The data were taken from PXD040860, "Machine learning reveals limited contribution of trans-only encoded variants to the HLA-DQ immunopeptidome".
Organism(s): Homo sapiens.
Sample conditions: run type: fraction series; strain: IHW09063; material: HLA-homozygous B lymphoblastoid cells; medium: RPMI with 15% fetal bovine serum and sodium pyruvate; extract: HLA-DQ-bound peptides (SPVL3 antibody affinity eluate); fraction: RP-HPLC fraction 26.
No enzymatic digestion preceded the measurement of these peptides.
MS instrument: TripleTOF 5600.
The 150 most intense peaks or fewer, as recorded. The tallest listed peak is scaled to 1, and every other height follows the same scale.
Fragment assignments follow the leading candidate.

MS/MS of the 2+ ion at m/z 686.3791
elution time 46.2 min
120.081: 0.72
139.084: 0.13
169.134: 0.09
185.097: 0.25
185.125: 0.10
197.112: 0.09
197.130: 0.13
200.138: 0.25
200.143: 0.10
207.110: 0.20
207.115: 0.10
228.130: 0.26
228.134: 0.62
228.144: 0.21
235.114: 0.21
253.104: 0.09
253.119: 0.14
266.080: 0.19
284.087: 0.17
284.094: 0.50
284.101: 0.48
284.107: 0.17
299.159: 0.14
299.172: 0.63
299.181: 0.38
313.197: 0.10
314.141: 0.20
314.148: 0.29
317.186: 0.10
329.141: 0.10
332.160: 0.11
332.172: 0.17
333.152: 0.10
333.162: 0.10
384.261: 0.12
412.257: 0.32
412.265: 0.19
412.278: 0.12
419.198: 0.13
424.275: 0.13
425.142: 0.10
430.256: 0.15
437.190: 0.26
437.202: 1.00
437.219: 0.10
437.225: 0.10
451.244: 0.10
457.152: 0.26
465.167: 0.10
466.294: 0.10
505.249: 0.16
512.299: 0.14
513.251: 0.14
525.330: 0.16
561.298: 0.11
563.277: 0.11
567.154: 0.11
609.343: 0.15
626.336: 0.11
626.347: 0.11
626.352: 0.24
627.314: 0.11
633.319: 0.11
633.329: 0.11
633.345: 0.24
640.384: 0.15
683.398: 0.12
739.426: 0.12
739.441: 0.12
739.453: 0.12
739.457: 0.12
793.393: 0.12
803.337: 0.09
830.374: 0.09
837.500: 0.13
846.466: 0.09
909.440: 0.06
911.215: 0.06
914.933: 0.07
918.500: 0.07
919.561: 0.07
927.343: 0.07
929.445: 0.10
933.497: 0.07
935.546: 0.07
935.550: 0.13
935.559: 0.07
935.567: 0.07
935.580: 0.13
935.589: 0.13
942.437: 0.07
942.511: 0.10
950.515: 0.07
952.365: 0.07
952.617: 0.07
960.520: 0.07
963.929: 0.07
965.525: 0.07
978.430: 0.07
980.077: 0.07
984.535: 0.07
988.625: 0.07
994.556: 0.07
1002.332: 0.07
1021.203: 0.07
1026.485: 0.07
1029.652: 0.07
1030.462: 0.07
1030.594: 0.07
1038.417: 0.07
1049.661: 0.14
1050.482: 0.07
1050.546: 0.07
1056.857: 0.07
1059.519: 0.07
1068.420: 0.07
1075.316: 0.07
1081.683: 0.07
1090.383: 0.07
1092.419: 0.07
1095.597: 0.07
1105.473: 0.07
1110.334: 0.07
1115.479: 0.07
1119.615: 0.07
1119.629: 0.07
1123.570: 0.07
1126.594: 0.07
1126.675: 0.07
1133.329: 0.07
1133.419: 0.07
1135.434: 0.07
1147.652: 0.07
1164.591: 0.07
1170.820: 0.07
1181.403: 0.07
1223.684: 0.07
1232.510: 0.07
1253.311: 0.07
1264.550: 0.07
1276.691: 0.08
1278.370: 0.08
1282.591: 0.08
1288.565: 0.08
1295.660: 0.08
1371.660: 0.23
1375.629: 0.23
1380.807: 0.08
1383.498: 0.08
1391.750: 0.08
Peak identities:
253.119 → y(2) +FS
437.202 → y(4) +PS
633.329 → y(6) +PV
960.520 → y(9) +IDV
228.134 → b(2) +NI
299.172 → b(3) +A
412.257 → b(4) +I
525.330 → b(5) +I
739.441 → b(7) +DV
935.550 → b(9) +PV
1119.629 → b(11) +PS
419.198 → y(4)-H2O
942.511 → y(9)-H2O
200.138 → a(2)
384.261 → a(4)
314.148 → int. PSF-H2O
332.160 → int. PSF
120.081 → imm F
Sequence: NIAIIDVPVPSFS (0.99)
Modifications: none
Theoretical neutral mass: 1370.7446 Da
Mass error: -0.7 ppm
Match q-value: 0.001
Source protein: Integral membrane protein 2A (ITM2A, O43736)
Position in protein: 122-134
Species: Homo sapiens
Measured neutral mass: 1370.744 Da